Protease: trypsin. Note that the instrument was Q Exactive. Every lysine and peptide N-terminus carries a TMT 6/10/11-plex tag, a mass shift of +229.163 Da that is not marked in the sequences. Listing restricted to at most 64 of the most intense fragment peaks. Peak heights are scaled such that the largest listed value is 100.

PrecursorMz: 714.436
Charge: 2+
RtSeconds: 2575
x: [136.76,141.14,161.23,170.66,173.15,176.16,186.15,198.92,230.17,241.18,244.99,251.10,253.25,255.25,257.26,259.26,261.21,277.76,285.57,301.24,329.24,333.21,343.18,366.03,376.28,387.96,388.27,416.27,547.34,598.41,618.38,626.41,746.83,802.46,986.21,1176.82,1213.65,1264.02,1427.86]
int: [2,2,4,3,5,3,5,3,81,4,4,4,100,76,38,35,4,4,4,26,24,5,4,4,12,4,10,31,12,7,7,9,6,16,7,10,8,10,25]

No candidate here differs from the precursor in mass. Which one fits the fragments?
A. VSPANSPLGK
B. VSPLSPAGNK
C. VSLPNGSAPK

B = VSPLSPAGNK. Series b and y, matched ions: 3 for A, 7 for B and 5 for C.

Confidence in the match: 99%
Marked peaks: y1 +K = 376.28, y3 +GN = 547.34, y4 +A = 618.38, y6 +SP = 802.46, b1 +V = 329.24, b2 +S = 416.27, b4 +PL = 626.41, a1 = 301.24, a2 = 388.27, a4 = 598.41, parent = 1427.86, intact tag = 230.17